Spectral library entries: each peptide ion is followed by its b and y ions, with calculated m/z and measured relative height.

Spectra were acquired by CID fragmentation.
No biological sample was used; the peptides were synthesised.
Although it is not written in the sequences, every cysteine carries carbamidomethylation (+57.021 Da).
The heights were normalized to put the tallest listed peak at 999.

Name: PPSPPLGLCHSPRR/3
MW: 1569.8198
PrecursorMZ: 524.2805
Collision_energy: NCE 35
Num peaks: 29
166.114 6 y2++
175.119 56 y1
195.113 26 b2
258.156 21 y4++
282.145 43 b3
331.220 26 y2
379.198 16 b4
406.701 15 y6++
428.273 49 y3
463.243 34 y7++
476.250 35 b5
491.754 458 y8++
515.305 999 y4
528.768 18 b10++
548.296 40 y9++
572.284 33 b11++
589.334 18 b6
596.822 164 y10++
645.348 374 y11++
646.356 118 b7
652.364 11 y5
688.864 329 y12++
698.861 103 b13++
737.391 607 y13++
759.440 9 b8
812.394 15 y6
919.471 10 b9
925.478 3 y7
1240.614 1 b12

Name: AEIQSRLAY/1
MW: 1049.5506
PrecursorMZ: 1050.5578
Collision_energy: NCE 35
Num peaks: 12
314.171 6 b3
366.202 4 y3
442.230 16 b4
522.303 38 y4
529.262 18 b5
609.336 42 y5
685.363 252 b6
737.394 20 y6
798.447 80 b7
850.478 999 y7
869.484 186 b8
979.521 8 y8

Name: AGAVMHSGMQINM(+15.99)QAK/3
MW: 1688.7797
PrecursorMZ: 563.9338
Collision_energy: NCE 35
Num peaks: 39
200.103 102 b3
218.150 45 y2
247.126 4 y4++
284.139 17 b6++
299.171 74 b4
304.147 102 y5++
346.208 73 y3
356.166 40 b8++
360.689 153 y6++
421.686 73 b9++
424.718 218 y7++
430.212 185 b5
485.715 366 b10++
490.239 118 y8++
493.244 320 y4
518.749 146 y9++
542.257 859 b11++
567.271 6 b6
599.279 117 b12++
607.287 645 y5
630.795 209 y11++
654.303 46 b7
672.797 62 b13++
696.315 999 y12++
711.324 80 b8
720.371 419 y6
736.826 84 b14++
745.849 850 y13++
772.344 538 b15++
781.368 680 y14++
809.879 330 y15++
842.365 139 b9
848.429 75 y7
970.423 157 b10
979.470 10 y8
1036.491 5 y9
1083.507 28 b11
1123.523 2 y10
1344.586 5 b13